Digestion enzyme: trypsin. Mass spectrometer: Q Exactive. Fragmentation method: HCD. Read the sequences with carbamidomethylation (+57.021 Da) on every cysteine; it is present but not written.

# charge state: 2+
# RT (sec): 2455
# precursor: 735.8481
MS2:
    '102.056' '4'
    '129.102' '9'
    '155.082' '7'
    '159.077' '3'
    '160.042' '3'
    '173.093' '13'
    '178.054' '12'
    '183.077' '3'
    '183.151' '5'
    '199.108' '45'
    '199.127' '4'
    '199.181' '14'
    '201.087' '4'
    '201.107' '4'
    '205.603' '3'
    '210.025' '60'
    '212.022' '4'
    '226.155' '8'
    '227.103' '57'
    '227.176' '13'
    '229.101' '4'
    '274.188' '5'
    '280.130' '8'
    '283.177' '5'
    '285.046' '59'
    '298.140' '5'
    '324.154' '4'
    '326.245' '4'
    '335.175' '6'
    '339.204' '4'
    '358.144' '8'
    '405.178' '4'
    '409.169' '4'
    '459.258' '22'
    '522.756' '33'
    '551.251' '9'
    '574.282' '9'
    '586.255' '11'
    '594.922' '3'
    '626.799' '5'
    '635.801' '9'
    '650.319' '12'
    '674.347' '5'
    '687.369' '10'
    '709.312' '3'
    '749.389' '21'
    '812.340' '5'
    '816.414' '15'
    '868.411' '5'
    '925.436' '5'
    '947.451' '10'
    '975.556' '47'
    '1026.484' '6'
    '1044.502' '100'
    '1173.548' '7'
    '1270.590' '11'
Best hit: EAPEPMELDGPKGT
Confidence: highly likely, 90%
Modified residues: none
Explained intensity: 41%
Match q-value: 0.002
Peptide ends: one end was not made by the enzyme
Residues whose order the peaks leave open: E1-A2, G10-T14
Identified fragments:
mz,ion
1044.502,y10
522.756,y10++
459.258,y5
816.414,y8
173.093,a2
1270.590,y12
586.255,internal PMELD
687.369,y7
947.451,y9
635.801,y12++
574.282,y6
358.144,internal EPM
280.130,b3-H2O
1173.548,y11
1026.484,y10-H2O
283.177,internal GPK
298.140,b3
626.799,y12-H2O++
201.087,b2
102.056,a1
409.169,b4-H2O
324.154,internal PEP
159.077,y2-H2O
183.077,b2-H2O